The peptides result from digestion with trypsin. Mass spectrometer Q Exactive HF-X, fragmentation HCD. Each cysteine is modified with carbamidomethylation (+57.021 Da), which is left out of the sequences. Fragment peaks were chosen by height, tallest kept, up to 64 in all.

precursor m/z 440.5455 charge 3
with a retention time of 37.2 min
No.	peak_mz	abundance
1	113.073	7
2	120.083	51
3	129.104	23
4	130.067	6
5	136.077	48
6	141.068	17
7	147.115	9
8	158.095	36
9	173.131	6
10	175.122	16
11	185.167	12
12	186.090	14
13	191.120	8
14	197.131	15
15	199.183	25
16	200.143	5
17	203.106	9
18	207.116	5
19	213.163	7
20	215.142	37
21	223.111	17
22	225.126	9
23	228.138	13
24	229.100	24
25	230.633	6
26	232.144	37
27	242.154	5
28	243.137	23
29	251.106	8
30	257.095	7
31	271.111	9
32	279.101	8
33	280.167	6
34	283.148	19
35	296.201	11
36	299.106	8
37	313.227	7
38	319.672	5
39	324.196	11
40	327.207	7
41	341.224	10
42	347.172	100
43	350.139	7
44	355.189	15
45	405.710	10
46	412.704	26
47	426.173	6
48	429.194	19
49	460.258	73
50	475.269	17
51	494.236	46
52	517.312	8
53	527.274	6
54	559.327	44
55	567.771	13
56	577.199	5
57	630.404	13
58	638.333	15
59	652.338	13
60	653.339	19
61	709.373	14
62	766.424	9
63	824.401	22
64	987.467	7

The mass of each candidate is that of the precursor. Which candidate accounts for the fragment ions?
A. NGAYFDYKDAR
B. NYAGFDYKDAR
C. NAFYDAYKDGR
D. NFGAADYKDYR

C
Totals of matched b and y ions: 2 for A, 2 for B, 14 for C and 1 for D.

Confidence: 0.99
Peak assignments: 347.172 = y3+ | 120.083 = Imm-F | 136.077 = Imm-Y | 494.236 = y8++ | 232.144 = y2+ | 158.095 = a2+ | 412.704 = y7++ | 824.401 = y7+ | 475.269 = y4+ | 175.122 = y1+ | 355.189 = y6++ | 638.333 = y5+ | 709.373 = y6+ | 186.090 = b2+ | 567.771 = y9++ | 279.101 = int(YD) | 251.106 = int(YD-CO) | 350.139 = int(YDA) | 987.467 = y8+ | 426.173 = int(FYD) | 319.672 = y5++